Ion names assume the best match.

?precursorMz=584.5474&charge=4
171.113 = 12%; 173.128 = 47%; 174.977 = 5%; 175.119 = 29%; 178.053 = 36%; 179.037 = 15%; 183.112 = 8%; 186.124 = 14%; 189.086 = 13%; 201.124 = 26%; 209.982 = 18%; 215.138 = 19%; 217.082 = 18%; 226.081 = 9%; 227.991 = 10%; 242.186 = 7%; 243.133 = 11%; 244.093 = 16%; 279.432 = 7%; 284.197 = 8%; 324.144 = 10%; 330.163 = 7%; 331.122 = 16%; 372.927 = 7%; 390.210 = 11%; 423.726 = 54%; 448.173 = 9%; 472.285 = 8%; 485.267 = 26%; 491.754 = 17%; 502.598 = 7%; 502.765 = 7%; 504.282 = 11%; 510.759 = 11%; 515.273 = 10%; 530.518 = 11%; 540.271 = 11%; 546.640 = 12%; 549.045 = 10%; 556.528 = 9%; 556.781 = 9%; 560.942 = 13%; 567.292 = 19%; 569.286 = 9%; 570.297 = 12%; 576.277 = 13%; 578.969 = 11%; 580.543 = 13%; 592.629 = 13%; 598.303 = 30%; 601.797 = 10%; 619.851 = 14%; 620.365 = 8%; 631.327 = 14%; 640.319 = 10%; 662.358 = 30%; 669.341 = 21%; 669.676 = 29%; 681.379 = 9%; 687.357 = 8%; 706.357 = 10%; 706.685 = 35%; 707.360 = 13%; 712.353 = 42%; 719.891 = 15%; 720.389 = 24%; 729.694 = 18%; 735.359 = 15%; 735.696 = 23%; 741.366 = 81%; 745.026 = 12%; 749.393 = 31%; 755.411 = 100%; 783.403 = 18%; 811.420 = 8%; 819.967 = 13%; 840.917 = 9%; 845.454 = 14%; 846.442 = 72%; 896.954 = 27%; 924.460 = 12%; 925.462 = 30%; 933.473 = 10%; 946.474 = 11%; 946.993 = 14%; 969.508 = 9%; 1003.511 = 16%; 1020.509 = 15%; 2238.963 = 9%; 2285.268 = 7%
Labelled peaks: y(20)^3 (741.366), y(8) (846.442), y(8)^2 (423.726), a(2) (173.128), y(19)^3 (712.353), y(7) (749.393), y(16)^3 (598.303), y(6) (662.358), y(18)^3 isotope (669.676), y(1) (175.119), y(16)^2 (896.954), b(2) (201.124), y(18)^3 (669.341), y(18)^2 (1003.511), int SEN (331.122), y(10) (1020.509), y(17)^3 (631.327), y(10)^2 (510.759), y(3) (390.210), y(9) (933.473), b(2)-H2O (183.112), b(3) (330.163)
Leading candidate: LSENVIDRMKESSPSGSKSQR - almost certain
Mods: none
Elemental formula: C94H163N31O36S
Calculated mass: 2334.1598 Da
Error: +0.3 ppm
Explained intensity: 39%
Measured neutral mass: 2334.160 Da
Residues the ladder does not order: I6-E11, G16-K18, S19-Q20

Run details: Organisms in this study: Homo sapiens and Mus musculus. The peptides result from digestion with trypsin. Instrument used: Q Exactive.